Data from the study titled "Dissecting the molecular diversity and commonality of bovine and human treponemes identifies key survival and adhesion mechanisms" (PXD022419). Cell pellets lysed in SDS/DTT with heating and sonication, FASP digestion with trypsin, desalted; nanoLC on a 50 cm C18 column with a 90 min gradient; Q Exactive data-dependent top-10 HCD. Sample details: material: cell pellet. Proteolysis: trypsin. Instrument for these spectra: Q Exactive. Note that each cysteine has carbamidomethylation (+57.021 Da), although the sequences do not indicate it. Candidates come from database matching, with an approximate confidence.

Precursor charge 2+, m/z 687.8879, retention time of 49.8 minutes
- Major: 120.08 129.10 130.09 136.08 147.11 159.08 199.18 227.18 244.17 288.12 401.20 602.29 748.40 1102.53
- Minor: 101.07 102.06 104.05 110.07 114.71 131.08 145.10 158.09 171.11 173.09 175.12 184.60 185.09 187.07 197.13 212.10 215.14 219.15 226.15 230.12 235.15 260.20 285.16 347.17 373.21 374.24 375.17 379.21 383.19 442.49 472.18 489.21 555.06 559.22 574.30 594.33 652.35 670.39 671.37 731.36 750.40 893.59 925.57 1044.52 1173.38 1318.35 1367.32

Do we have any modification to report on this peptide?
Nope.

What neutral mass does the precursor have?
Taking the proton mass 1.00728 off the m/z and then multiplying by 2 gives 1373.761 Da.

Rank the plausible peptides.
IITGEIPGGYNLK 99%

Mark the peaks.
  102.06 Imm-E
  129.10 y1-H2O
  130.09 y1-NH3
  136.08 Imm-Y
  147.11 y1
  199.18 a2
  212.10 int(PGG)
  227.18 b2
  260.20 y2
  288.12 int(TGE)
  374.24 y3
  375.17 int(PGGY)
  401.20 int(ITGE)
  489.21 int(PGGYN)
  594.33 y5
  602.29 int(PGGYNL)
  731.36 y7-NH3
  748.40 y7

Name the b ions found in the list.
b2.

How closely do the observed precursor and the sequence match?
Theoretical m/z = 687.8850, thus error = +4.2 ppm.

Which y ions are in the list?
y1, y2, y3, y5 and y7.

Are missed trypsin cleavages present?
No missed sites.